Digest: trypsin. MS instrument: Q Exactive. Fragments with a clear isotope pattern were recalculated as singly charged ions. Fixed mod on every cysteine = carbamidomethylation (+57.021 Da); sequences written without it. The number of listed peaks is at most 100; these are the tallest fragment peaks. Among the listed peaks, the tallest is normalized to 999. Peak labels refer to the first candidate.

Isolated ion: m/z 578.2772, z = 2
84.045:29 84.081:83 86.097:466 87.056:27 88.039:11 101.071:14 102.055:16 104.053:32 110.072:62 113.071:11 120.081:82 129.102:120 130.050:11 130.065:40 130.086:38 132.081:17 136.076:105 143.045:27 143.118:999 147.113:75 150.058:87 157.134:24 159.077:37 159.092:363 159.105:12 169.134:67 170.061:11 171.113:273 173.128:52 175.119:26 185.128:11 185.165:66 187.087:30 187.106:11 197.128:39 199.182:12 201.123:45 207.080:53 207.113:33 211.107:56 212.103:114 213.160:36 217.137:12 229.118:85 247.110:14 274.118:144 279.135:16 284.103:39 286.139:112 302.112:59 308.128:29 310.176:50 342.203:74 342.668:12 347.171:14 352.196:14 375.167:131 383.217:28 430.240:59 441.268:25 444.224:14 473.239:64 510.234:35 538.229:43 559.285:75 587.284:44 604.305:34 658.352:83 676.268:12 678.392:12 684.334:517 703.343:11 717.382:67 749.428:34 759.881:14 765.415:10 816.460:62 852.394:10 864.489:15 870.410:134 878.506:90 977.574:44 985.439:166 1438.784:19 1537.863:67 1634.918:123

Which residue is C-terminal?
Lysine [K].

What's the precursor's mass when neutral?
Take the m/z, subtract 1.00728, multiply what remains by 2, and you get 1154.540 Da.

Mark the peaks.
147.113 y1, 310.176 y2, 473.239 y3, 587.284 y4, 684.334 y5, 342.668 y5++, 870.410 y6, 985.439 y7, 171.113 b2, 286.139 b3, 129.102 y1-H2O, 130.086 y1-NH3, 143.118 a2, 201.123 int ID-CO, 212.103 int PN, 229.118 int ID, 274.118 int DW-CO, 302.112 int DW, 375.167 int PNY, 538.229 int PNYY, 84.081 imm. K-NH3, 86.097 imm. L/I, 87.056 imm. N, 88.039 imm. D, 136.076 imm. Y, 159.092 imm. W

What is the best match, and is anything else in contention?
GIDWPNYYK
Assignment confidence: 99%

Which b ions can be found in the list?
b2 and b3.

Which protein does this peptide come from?
Beta-hexosaminidase (NEMVEDRAFT_v1g237718, A7RET7), residues 441 to 449.

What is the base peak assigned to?
The signal at m/z 143.118 is annotated a2: the first 2 residues (GI), charge 1+, minus CO.

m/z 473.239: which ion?
m/z: 473.239 | Ion: y3 | Description: the last 3 residues (YYK), charge 1+